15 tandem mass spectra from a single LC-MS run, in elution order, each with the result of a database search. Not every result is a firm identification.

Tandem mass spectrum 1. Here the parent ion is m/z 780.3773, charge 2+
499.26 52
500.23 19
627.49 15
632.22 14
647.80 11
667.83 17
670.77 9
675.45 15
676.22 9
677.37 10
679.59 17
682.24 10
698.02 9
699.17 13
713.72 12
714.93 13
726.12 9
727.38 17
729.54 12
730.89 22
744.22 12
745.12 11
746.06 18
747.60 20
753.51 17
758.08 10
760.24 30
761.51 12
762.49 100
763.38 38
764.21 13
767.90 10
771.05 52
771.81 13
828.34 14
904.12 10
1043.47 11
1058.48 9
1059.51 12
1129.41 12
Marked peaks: 499.26: y5 | 627.49: y7 | 828.34: y9 | 1058.48: y11 | 1129.41: y12 | 1043.47: b12-NH3 | 771.05: precursor-H2O++ | 500.23: y5 isotope
Proposed peptide: LSAGTADDNSGAPLGGR with an M+1 precursor, very likely
Stretches of unproven order: L1-T5, N9-S10, G11-A12, P13-R17

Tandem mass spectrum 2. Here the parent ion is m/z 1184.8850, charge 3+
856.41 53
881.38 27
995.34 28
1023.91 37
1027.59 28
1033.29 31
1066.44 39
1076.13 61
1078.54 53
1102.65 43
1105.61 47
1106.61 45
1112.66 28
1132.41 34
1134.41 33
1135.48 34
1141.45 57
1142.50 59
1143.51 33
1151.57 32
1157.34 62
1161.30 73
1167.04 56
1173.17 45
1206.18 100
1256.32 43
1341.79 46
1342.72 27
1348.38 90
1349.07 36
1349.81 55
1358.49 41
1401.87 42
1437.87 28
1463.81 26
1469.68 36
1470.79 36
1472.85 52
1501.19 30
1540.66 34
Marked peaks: 995.34: y11 | 1341.79: y15 | 1469.68: y17 | 1157.34: y27++ | 1256.32: y29++ | 1348.38: y31++ | 856.41: b9 | 1141.45: b12 | 1105.61: b25++ | 1134.41: b26++ | 1501.19: b35++ | 1540.66: y18 or y35++ | 1342.72: y15 isotope | 1470.79: y17 isotope
Proposed peptide: KGPSTGEQAPSTPSAGAGDVNTAGAGSTTSASAAGTSTDK with an M+2 precursor, likely; KGPSTGEQAPSTPSAGAGDVN(deam)TAGAGSTTSASAAGTSTDK with an M+1 precursor, long shot
Either deamidation, or the instrument picked a heavier isotope.

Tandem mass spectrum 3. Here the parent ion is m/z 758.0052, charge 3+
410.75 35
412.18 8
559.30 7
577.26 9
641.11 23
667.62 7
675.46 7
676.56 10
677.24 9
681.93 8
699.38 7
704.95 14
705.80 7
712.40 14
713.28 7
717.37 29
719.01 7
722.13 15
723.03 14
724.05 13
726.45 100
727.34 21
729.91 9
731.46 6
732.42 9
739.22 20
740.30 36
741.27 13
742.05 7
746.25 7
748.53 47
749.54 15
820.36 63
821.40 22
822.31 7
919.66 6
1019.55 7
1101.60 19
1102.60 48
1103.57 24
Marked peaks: 820.36: y7 | 410.75: y7++ | 919.66: y8 | 681.93: y12++ | 732.42: y13++ | 677.24: b13++ | 726.45: b14++ | 675.46: b7-H2O | 717.37: b14-H2O++ | 821.40: y7 isotope
Proposed peptide: AYGSGKEDTPAC(cam)DVPGFENTR with an M+1 precursor, very likely
Stretches of unproven order: A1-D8, P10-D13, P15-R21

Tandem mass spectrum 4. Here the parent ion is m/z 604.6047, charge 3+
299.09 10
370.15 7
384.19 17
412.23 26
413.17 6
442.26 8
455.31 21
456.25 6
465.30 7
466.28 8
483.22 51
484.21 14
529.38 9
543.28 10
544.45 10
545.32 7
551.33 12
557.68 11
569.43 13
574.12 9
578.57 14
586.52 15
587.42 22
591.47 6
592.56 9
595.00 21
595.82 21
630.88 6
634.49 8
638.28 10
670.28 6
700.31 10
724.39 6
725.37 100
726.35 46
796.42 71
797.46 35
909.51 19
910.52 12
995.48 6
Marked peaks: 551.33: y4 | 638.28: y5 | 995.48: y8 | 670.28: y12++ | 543.28: b6 | 587.42: b12++ | 630.88: b13++ | 578.57: b12-H2O++
Proposed peptide: AEEAAAADSEDLSEFQK with an M+1 precursor, very likely
Stretches of unproven order: A1-A5, A7-S9, E10-L12, E14-K17

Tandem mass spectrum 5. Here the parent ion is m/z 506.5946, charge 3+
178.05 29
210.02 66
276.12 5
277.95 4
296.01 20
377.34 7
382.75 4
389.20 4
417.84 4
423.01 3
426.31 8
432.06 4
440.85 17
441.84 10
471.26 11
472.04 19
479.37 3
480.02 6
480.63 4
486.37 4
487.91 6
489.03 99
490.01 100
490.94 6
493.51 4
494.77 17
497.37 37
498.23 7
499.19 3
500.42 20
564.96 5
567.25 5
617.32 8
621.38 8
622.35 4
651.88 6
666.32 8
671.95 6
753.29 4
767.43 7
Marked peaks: 276.12: y2 | 389.20: y3 | 617.32: y5 | 382.75: y6++ | 426.31: y7++ | 567.25: b5 | 666.32: b6 | 753.29: b7 | 377.34: b7++ | 564.96: b10++ | 621.38: b11++ | 671.95: b12++ | 500.42: precursor-H2O+++
Proposed peptide: NHLAMVSFNNITR with an M+1 precursor, near certain
Stretches of unproven order: N1-M5

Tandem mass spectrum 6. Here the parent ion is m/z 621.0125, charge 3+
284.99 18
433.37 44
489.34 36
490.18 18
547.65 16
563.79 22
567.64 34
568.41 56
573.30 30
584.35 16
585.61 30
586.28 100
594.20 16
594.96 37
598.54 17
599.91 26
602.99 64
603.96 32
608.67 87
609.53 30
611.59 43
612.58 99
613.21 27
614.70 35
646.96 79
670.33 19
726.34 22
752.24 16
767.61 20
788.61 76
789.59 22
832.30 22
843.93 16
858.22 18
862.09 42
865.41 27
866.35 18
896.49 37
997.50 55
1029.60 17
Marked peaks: 767.61: y7 | 598.54: y13++ | 646.96: y14++ | 788.61: y17++ | 862.09: y18++ | 568.41: b5 | 752.24: b7 | 547.65: b12++ | 843.93: b18++ | 594.96: b13-H2O++ | 284.99: b2 or b5++ | 614.70: precursor-H2O+++
Proposed peptide: HFGLIPSGGGGILTHAVAR with an M+1 precursor, near certain
Stretches of unproven order: G3-I5, G8-I12, L13-A18

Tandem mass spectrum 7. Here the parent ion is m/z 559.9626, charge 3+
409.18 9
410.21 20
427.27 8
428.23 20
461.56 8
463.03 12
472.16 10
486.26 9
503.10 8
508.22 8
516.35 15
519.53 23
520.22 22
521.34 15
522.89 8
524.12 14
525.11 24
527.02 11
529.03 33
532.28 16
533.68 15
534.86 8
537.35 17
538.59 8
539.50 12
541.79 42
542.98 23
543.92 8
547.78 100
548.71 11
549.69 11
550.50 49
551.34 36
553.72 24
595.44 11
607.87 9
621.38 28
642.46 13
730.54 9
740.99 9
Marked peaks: 550.50: y6 | 621.38: y7 | 529.03: b10++ | 607.87: b12++ | 730.54: b15++
Proposed peptide: QELVDSLGTIASSGTAK with an M+1 precursor, likely

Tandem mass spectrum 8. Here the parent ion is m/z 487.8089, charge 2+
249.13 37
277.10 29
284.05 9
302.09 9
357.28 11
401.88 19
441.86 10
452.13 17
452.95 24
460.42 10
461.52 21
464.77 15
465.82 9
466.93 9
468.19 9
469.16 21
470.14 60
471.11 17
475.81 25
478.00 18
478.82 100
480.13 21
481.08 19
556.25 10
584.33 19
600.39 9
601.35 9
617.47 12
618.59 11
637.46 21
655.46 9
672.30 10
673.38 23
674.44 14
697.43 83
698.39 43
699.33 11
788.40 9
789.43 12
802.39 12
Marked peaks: 357.28: y3 | 470.14: y4 | 584.33: y5 | 697.43: y6 | 277.10: b2 | 617.47: b5 | 249.13: a2 | 471.11: y4 isotope | 698.39: y6 isotope
Proposed peptide: YLLNLPIK with an M+1 precursor, near certain
Stretches of unproven order: Y1-L2, P6-K8

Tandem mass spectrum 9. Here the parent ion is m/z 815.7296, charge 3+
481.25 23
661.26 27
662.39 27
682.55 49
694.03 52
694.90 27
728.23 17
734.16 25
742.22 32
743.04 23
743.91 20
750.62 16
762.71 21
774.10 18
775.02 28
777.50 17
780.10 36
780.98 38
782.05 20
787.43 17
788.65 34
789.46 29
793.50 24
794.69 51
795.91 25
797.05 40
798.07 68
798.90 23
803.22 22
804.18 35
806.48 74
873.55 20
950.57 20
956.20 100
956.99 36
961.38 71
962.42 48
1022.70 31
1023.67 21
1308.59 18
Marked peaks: 777.50: y7 | 961.38: y9 | 481.25: y9++ | 956.20: y18++ | 742.22: b14++ | 962.42: y9 isotope
Proposed peptide: LDSFAPAPDKVNDLPSPFDGADR with an M+1 precursor, toss-up

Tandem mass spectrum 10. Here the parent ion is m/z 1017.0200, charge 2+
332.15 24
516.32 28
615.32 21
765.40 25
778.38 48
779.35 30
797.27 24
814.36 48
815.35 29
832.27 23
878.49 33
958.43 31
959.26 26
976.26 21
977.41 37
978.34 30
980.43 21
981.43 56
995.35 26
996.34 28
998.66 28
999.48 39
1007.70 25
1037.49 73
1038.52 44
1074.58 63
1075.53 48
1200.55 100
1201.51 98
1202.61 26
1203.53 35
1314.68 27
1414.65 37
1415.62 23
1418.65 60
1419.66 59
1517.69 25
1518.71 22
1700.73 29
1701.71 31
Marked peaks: 765.40: y6 | 878.49: y7 | 977.41: y8 | 1074.58: y9 | 1203.53: y10 | 1418.65: y12 | 1517.69: y13 | 958.43: b9 | 1414.65: b13 | 1314.68: y11-NH3 | 1037.49: b10-H2O | 1007.70: precursor-H2O++ | 1038.52: b10-H2O isotope | 1075.53: y9 isotope | 1415.62: b13 isotope | 1419.66: y12 isotope | 1518.71: y13 isotope
Proposed peptide: DQTGLVSQEPVLFNDTIR with an M+1 precursor, near certain
Stretches of unproven order: D1-L5, S7-Q8, N14-R18

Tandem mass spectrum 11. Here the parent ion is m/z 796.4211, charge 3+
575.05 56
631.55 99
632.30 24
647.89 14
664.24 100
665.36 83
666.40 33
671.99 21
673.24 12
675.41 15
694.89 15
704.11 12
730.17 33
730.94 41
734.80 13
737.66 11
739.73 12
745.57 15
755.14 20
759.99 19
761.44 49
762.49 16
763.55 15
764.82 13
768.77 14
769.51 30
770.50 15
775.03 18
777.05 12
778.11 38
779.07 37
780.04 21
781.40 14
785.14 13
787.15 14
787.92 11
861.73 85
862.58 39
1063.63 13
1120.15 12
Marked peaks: 664.24: y5 | 575.05: b14++ | 631.55: b15++ | 739.73: b17++ | 861.73: b19++ | 1120.15: b23++ | 761.44: b9-H2O | 787.15: b18-H2O++ | 762.49: b9-H2O isotope
Proposed peptide: LPAQAAGAVGGALAISELMPEQYK with an M+2 precursor, toss-up

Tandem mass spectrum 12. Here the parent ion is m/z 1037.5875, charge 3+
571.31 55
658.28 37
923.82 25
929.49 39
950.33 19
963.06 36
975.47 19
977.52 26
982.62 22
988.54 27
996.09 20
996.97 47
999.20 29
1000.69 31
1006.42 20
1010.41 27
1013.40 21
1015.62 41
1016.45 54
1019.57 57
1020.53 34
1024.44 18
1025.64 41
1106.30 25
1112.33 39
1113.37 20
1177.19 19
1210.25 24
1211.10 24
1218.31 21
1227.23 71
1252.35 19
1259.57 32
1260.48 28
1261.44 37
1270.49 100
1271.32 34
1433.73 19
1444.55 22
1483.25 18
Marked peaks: 571.31: y5 | 658.28: y6 | 1000.69: y9 | 999.20: b20++ | 1112.33: b22++ | 1270.49: b25++ | 982.62: y9-H2O | 988.54: y19++ or y29-H2O+++
Proposed peptide: QAIVDKNPVVASAALVSGIYLLQTSPEVVK with an M+1 precursor, toss-up

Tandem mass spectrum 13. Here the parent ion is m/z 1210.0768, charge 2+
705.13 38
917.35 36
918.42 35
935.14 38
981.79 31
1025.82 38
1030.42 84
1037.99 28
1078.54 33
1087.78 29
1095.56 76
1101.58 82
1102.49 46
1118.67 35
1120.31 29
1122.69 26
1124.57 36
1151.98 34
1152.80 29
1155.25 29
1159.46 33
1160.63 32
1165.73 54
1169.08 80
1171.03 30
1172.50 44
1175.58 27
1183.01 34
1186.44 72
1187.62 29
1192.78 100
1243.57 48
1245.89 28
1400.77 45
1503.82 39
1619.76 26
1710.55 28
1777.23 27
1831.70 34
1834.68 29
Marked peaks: 917.35: y9 | 1030.42: y10 | 1101.58: y11 | 1172.50: y12 | 1243.57: y13 | 1503.82: y15 | 1037.99: y20++ | 1175.58: b11 | 1102.49: y11 isotope
Proposed peptide: NGDGEITLDEMAAALDTLGLGADR with an M+1 precursor, very likely
Stretches of unproven order: N1-G4, E5-D9, E10-M11, D16-R24

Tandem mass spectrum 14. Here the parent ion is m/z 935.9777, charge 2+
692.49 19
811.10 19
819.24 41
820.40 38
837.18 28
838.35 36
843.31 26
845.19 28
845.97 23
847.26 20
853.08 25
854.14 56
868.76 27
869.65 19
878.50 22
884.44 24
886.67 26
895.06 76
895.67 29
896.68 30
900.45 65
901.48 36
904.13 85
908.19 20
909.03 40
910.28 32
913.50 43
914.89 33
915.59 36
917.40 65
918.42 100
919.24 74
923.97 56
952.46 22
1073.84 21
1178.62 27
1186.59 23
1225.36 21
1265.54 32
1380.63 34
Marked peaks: 819.24: y7 | 918.42: y8 | 1178.62: y10 | 1265.54: y11 | 952.46: b9 | 1380.63: b13 | 919.24: y8 isotope
Proposed peptide: DGFTAISFLVDDVLETK with an M+1 precursor, likely

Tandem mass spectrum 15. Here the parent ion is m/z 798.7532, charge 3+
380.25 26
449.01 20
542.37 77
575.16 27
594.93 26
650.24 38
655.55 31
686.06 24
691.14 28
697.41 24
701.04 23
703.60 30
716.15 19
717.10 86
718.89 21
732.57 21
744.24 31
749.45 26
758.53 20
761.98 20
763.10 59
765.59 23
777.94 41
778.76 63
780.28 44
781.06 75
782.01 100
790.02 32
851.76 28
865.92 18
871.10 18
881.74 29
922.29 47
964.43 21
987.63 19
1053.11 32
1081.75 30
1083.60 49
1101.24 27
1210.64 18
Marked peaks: 575.16: y5 | 1083.60: y10 | 542.37: y10++ | 749.45: y14++ | 777.94: y15++ | 851.76: y16++ | 691.14: b6 | 1210.64: b11 | 655.55: b12++ | 703.60: b13++ | 1053.11: b20++ | 964.43: b9-H2O
Proposed peptide: DVTDFLFGSLDVPLANLEASLR with an M+2 precursor, very likely
Stretches of unproven order: D1-L6, S9-D11, L14-L17, E18-S20, L21-R22

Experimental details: Proteins were subjected to digestion with trypsin. Fragmented using CID. Fragments were measured at unit resolution, so match them within 0.5 m/z.